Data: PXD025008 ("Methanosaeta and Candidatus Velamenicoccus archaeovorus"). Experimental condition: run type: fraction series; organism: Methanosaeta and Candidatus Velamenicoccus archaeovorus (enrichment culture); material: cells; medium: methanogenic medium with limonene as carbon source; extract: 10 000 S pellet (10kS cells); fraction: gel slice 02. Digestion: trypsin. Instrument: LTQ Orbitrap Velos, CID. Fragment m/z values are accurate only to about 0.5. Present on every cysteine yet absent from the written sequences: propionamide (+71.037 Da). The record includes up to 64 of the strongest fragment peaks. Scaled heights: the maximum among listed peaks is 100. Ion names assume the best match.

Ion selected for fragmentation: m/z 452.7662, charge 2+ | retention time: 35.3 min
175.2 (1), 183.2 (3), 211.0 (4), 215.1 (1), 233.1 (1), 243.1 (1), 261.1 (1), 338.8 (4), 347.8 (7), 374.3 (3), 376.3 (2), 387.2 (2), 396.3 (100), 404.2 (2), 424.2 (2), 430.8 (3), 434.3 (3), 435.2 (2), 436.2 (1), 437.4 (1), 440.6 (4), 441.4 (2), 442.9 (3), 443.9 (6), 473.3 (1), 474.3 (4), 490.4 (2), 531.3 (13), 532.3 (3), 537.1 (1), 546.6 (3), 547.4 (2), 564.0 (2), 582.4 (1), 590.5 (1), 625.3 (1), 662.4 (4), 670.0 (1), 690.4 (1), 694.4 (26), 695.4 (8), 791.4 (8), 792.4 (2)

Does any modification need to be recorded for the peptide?
No modification to report.

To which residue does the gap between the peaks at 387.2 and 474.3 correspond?
Taking the difference yields 87.1, in agreement with serine (S), residue mass 87.0.

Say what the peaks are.
175.2 -> y1 +R | 387.2 -> y3 +VL | 474.3 -> y4 +S | 531.3 -> y5 +G | 694.4 -> y6 +Y | 347.8 -> y6²⁺ | 791.4 -> y7 +P | 396.3 -> y7²⁺ | 211.0 -> b2 +LP | 374.3 -> b3 +Y | 183.2 -> a2 | 443.9 -> precursor-H2O²⁺ | 532.3 -> y5 iso1 | 695.4 -> y6 iso1 | 792.4 -> y7 iso1

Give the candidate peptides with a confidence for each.
LPYGSVLR
Match confidence: near certain

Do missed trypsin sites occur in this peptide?
No site was missed.

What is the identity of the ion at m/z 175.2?
The ion y1 accounts for m/z 175.2: the last residue (R), charge 1+.